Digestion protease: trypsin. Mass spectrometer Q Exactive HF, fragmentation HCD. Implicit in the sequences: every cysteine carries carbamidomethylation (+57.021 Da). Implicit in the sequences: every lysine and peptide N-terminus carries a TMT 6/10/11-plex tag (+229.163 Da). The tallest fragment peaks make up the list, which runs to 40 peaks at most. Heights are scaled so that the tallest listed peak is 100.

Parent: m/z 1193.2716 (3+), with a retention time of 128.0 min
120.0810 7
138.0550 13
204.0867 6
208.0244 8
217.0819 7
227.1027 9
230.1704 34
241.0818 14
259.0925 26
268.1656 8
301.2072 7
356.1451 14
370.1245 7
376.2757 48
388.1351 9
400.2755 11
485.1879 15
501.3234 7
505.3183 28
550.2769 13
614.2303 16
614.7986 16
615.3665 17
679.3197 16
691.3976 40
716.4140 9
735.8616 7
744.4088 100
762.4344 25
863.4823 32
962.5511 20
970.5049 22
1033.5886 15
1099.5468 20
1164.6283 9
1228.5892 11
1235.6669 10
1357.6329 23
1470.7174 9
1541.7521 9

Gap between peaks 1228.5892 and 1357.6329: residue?
Difference 129.0437, in line with glutamate (E) (residue mass 129.0426).

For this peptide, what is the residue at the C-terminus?
K, that is, lysine.

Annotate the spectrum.
376.2757 y1 | 505.3183 y2 | 691.3976 y3 | 762.4344 y4 | 863.4823 y5 | 962.5511 y6 | 1033.5886 y7 | 1164.6283 y8 | 1235.6669 y9 | 301.2072 b1 | 400.2755 b2 | 501.3234 b3 | 615.3665 b4 | 744.4088 b5 | 970.5049 b7 | 1099.5468 b8 | 1228.5892 b9 | 1357.6329 b10 | 1470.7174 b11 | 1541.7521 b12 | 716.4140 a5 | 217.0819 int SE | 227.1027 int EP | 241.0818 int EE-H2O | 259.0925 int EE | 356.1451 int EPE | 370.1245 int EEE-H2O | 388.1351 int EEE | 485.1879 int EPEE | 614.2303 int PEEEE | 230.1704 whole tag

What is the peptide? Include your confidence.
AVTNEPEEEELATLSEEEIAMAVTAWEK
ID confidence: 99%
Close rivals: none

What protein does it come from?
Methionine--tRNA ligase, cytoplasmic (MARS1, P56192), residues 215 to 242.

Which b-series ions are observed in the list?
b1, b2, b3, b4, b5, b7, b8, b9, b10, b11 and b12.

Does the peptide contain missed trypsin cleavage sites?
The peptide contains none.

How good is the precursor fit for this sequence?
Since the calculated m/z is 1193.2672, the error works out to +3.7 ppm.